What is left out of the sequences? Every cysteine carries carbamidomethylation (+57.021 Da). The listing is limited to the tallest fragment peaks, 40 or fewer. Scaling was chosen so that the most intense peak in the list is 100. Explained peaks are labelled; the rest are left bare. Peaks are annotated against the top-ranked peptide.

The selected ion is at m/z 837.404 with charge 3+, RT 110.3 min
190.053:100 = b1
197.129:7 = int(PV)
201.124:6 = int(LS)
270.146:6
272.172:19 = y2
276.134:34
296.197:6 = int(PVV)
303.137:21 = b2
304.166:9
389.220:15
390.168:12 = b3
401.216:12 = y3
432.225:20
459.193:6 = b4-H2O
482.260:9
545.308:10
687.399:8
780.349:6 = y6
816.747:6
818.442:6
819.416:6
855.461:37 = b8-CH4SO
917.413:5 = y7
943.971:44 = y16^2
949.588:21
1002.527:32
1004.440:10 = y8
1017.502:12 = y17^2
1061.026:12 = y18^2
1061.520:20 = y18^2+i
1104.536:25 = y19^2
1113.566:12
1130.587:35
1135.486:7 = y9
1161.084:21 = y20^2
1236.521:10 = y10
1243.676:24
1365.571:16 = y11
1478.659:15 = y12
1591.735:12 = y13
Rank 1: [Acetyl]-M[Oxidation]LSSFPVVLLETMSHYTDEPR, 99%
Calculated mass: 2509.1869 Da; Matched intensity: 64%; Organism: Homo sapiens; Precursor neutral mass: 2509.190 Da

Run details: Organism: Homo sapiens. Experimental condition: strain: U2OS; treatment: hydroxyurea; time: 2 h; extract: His10-SUMO-2 conjugate purification (denaturing). The peptides result from digestion with trypsin. The method of fragmentation was HCD.